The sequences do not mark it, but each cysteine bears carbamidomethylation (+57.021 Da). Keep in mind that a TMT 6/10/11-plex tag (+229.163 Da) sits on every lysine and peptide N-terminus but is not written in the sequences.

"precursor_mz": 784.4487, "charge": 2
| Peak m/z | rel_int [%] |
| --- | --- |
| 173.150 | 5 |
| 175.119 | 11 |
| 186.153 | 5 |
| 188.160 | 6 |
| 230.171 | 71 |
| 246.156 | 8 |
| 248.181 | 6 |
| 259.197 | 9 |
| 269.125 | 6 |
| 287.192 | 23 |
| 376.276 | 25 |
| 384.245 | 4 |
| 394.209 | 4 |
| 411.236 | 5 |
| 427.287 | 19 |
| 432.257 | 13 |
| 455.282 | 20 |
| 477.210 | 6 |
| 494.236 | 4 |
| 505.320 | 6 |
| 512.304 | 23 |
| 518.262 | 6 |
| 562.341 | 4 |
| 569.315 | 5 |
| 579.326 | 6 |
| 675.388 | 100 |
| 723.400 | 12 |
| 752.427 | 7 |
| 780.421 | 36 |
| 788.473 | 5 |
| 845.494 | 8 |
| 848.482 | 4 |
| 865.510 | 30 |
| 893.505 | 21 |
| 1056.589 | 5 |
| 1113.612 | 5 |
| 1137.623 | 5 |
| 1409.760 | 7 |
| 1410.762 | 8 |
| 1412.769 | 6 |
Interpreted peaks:
| m/z | ion |
|---|---|
| 376.276 | y1 |
| 505.320 | y2 |
| 562.341 | y3 |
| 675.388 | y4 |
| 788.473 | y5 |
| 845.494 | y6 |
| 1056.589 | y8 |
| 1113.612 | y9 |
| 287.192 | b1 |
| 384.245 | b2 |
| 455.282 | b3 |
| 512.304 | b4 |
| 723.400 | b6 |
| 780.421 | b7 |
| 893.505 | b8 |
| 259.197 | a1 |
| 427.287 | a3 |
| 752.427 | a7 |
| 865.510 | a8 |
| 269.125 | internal GPN |
| 494.236 | internal PAGPNG |
| 230.171 | cleaved tag |
Putative peptide: GPAGPNGIP[+15.9949]GEK
Match confidence: 0.90
Mods: oxidation on P9 | Molecular formula: C63[13C]8H116N16[15N]2O21 | Mass error: +3.6 ppm | Matched intensity: 79% | Bonds covered: 10 of 11 | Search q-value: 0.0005 | Protein: Collagen alpha-1(III) chain (Col3a1, P08121) | Neutral mass: 1566.883 Da | Residues the ladder does not order: P5-N6

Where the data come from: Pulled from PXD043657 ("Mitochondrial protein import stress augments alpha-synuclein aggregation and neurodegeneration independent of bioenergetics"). The sample originates from Mus musculus. Experimental condition: material: spinal cord, Triton X-100 insoluble fraction; extract: 0.5% Triton X-100 insoluble fraction. The peptides result from digestion with trypsin. MS/MS acquired on Orbitrap Fusion Lumos.